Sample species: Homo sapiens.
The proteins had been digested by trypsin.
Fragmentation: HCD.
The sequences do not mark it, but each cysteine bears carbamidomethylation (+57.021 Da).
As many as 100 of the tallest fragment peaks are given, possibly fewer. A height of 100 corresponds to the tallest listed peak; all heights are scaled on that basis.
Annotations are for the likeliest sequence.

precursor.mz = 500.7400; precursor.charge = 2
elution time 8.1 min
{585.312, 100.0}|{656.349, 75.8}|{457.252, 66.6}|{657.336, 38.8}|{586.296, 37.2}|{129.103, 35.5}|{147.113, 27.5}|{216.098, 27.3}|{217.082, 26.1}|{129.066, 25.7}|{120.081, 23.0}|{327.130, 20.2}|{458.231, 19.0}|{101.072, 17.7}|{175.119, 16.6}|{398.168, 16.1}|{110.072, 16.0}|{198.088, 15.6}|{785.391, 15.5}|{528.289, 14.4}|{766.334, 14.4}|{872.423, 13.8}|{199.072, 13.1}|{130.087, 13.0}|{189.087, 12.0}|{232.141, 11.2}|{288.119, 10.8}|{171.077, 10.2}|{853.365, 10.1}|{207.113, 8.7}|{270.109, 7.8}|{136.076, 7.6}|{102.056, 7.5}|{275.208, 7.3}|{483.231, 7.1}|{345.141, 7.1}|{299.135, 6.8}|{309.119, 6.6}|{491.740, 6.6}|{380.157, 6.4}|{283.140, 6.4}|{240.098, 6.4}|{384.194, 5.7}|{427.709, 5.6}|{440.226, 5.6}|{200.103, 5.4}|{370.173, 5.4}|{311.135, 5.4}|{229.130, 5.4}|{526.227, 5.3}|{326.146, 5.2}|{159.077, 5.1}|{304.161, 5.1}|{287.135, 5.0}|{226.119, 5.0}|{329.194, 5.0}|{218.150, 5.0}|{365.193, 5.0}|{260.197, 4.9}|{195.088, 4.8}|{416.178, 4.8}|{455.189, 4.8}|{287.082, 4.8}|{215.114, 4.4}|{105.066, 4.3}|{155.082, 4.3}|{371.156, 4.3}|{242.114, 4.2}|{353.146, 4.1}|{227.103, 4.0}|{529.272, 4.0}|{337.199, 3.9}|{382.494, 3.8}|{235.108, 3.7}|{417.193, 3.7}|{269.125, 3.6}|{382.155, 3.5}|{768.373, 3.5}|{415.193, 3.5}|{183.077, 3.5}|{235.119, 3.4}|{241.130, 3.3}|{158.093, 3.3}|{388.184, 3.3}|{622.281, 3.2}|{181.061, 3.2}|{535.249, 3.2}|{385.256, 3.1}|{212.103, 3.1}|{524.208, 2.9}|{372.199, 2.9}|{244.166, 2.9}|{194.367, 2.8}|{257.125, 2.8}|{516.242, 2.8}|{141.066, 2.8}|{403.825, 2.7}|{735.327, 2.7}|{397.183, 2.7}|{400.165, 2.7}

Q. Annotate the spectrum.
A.
y1: 175.119
y2: 232.141
y4: 457.252
y5: 528.289
y6: 585.312
y7: 656.349
y8: 785.391
y9: 872.423
b2: 129.066
b3: 216.098
b4: 345.141
b5: 416.178
y1-NH3: 158.093
y2-NH3: 215.114
y4-NH3: 440.226
y9-H2O^2: 427.709
b3-H2O: 198.088
b4-H2O: 327.130
b5-H2O: 398.168
b6-H2O: 455.189
b7-H2O: 526.227
a2: 101.072
a5: 388.184
p-H2O^2: 491.740
int AS-H2O: 141.066
int AS: 159.077
int SQ(deam)-CO: 189.087
int SQ(deam)-H2O: 199.072
int AGA: 200.103
int SQ(deam): 217.082
int PQ: 226.119
int ASQ(deam)-H2O: 270.109
int PQG: 283.140
int ASQ(deam): 288.119

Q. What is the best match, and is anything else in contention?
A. GASQ(deam)AGAPQGR (90%)

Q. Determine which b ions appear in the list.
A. b2, b3, b4 and b5.

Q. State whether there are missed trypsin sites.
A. No missed cleavages.

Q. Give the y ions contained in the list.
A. y1, y2, y4, y5, y6, y7, y8 and y9.